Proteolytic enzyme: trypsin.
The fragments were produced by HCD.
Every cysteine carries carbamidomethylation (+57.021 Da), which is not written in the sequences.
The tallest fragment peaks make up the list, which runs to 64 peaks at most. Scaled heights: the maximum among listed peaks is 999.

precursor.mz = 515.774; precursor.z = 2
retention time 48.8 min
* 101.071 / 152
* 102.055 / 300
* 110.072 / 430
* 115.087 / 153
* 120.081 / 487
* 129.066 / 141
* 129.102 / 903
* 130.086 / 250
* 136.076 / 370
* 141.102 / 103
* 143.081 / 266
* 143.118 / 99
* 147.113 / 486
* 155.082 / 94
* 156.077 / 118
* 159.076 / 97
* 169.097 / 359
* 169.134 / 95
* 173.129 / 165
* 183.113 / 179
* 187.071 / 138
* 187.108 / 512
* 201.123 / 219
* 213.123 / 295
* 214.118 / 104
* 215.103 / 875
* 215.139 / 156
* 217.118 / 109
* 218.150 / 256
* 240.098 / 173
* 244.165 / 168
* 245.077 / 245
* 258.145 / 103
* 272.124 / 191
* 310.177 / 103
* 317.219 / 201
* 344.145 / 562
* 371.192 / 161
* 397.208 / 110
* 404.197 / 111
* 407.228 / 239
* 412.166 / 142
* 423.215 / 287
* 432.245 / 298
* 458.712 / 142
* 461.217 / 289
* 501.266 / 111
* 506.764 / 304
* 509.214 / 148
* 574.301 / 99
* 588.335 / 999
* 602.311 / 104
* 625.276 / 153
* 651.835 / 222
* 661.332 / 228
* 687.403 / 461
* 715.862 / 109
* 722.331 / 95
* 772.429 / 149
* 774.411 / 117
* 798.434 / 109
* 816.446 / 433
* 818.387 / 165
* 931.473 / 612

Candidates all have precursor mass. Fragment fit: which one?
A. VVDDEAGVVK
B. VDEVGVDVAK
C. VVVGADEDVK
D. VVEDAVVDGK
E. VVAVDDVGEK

B, VDEVGVDVAK. Matches (b and y ions) = 2 for A, 10 for B, 2 for C, 3 for D and 3 for E.

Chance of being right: 99%
Peak labels:
102.055: immonium E
129.102: y1-H2O
130.086: y1-NH3
147.113: y1
187.108: a2
201.123: y2-NH3
215.103: b2
218.150: y2
245.077: internal DE
272.124: internal GVD
317.219: y3
344.145: b3
371.192: internal VGVD
432.245: y4
506.764: precursor-H2O++
588.335: y6
687.403: y7
798.434: y8-H2O
816.446: y8
931.473: y9